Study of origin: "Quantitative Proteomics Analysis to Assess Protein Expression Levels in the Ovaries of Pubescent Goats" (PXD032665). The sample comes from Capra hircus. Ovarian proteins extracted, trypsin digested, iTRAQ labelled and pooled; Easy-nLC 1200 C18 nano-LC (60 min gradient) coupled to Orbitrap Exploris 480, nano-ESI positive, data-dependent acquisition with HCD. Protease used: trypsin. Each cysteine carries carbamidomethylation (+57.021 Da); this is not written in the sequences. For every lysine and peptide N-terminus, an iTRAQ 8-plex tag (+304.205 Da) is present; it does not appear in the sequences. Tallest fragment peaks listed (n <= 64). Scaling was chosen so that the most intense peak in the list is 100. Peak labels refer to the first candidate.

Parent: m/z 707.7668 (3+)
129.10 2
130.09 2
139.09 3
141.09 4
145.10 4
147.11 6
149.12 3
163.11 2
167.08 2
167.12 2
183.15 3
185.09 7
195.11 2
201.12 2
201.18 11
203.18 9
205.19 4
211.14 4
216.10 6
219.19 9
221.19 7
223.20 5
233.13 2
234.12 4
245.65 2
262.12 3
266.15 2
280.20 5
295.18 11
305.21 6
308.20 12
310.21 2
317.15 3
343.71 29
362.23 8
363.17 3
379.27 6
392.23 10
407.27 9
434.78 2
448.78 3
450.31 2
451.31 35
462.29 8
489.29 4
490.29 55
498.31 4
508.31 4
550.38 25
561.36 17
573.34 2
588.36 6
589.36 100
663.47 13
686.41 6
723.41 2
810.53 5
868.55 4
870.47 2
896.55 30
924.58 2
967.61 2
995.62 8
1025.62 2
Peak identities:
167.12  PP-CO internal
183.15  PL-CO internal
195.11  PP internal
201.12  VT internal
211.14  PL internal
216.10  TN internal
234.12  NF-CO internal
262.12  NF internal
308.20  PPL internal
310.21  PLV internal
362.23  b1
363.17  TNF internal
407.27  VPPL internal
451.31  y1
462.29  a2
490.29  b2
508.31  PPLVT internal
550.38  y2
561.36  a3
589.36  b3
663.47  y3
686.41  b4
810.53  y4
868.55  a6
896.55  b6
924.58  y5
967.61  a7
995.62  b7
1025.62  y6
Candidate peptides: {"GQVPPLVTTNFLVK": "99%"}
Modifications: only the fixed ones
Error: -1.6 ppm
Intensity explained: 67%
Bonds covered: 12 of 13
Observed mass: 2120.279 Da
Order not fixed by the main ion series: P5-L6